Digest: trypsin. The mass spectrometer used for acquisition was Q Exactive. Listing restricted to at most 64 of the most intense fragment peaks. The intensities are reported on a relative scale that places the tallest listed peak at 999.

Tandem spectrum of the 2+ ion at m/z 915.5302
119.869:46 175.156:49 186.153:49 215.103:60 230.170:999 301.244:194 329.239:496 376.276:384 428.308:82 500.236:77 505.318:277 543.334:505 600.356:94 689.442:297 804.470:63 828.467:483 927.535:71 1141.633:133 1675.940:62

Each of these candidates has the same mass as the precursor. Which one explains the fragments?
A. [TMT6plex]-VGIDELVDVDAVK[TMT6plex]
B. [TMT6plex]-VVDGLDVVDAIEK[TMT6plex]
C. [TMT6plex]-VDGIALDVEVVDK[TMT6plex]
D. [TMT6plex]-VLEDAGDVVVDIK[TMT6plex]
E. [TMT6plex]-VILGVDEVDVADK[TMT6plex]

B ([TMT6plex]-VVDGLDVVDAIEK[TMT6plex]).

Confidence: 0.99
Assignments:
230.170	intact tag
543.334	b3
329.239	b1
828.467	b6
376.276	y1
689.442	y4
505.318	y2
301.244	a1
1141.633	b9
600.356	b4
428.308	b2
927.535	b7
804.470	y5
215.103	internal-VD